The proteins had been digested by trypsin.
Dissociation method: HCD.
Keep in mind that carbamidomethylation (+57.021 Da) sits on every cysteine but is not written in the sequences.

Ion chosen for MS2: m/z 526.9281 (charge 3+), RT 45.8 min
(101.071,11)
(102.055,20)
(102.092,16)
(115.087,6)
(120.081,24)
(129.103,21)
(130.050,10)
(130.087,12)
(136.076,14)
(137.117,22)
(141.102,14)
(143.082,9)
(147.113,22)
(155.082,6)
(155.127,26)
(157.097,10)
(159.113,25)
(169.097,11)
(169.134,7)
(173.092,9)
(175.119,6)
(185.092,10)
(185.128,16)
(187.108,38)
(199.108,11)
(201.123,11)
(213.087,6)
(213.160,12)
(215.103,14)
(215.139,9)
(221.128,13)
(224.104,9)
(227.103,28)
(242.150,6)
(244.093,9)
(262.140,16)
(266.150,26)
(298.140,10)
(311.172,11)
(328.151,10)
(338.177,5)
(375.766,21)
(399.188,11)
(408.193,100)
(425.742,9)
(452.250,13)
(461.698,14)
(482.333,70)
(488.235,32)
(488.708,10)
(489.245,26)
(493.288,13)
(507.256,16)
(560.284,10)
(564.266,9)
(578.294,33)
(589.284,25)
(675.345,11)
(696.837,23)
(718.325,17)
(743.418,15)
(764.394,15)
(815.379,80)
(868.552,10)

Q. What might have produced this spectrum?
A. VSPPAPGSAPETPEDK
Assignment confidence: confident

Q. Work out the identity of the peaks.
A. 102.055: E immonium | 129.103: y1-H2O | 130.087: y1-NH3 | 147.113: y1 | 155.082: internal PG | 157.097: internal SP-CO | 159.113: a2 | 169.097: b2-H2O | 185.092: internal SP | 187.108: b2 | 199.108: internal TP | 227.103: internal PE | 262.140: y2 | 266.150: b3-H2O | 298.140: internal APE | 328.151: internal PET | 399.188: y7-H2O(2+) | 408.193: y7(2+) | 452.250: b5 | 488.235: y4 | 507.256: internal PPAPGS | 564.266: y11(2+) | 589.284: y5 | 675.345: b8-H2O | 696.837: y14(2+) | 718.325: y6 | 764.394: b9 | 815.379: y7